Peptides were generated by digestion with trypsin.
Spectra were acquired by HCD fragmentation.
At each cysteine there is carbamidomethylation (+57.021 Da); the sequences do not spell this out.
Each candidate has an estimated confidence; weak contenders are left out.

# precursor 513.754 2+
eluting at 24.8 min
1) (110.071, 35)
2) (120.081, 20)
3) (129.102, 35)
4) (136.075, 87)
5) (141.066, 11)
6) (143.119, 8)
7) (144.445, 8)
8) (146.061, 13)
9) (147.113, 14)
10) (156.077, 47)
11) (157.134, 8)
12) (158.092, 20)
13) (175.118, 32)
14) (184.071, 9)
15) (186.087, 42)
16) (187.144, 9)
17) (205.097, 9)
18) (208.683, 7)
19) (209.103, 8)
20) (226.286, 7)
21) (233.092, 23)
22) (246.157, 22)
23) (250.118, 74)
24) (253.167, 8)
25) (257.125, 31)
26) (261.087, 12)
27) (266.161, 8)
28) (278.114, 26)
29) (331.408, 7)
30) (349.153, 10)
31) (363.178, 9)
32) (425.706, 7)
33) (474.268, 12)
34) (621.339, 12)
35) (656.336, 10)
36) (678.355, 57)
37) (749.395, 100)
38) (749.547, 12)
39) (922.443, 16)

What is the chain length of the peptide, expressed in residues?
9 residues long.

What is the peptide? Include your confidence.
NYAGFVEAR
Estimated probability: 0.99

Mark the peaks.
[(749.395, "y7"), (136.075, "immonium Y"), (250.118, "a2"), (678.355, "y6"), (175.118, "y1"), (278.114, "b2"), (246.157, "y2"), (120.081, "immonium F"), (158.092, "y1-NH3"), (621.339, "y5"), (261.087, "b2-NH3"), (474.268, "y4"), (349.153, "b3"), (205.097, "int(GF)")]

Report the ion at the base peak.
Ion y7 is the peak at m/z 749.395: the last 7 residues (AGFVEAR), charge 1+.

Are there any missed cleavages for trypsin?
There are none.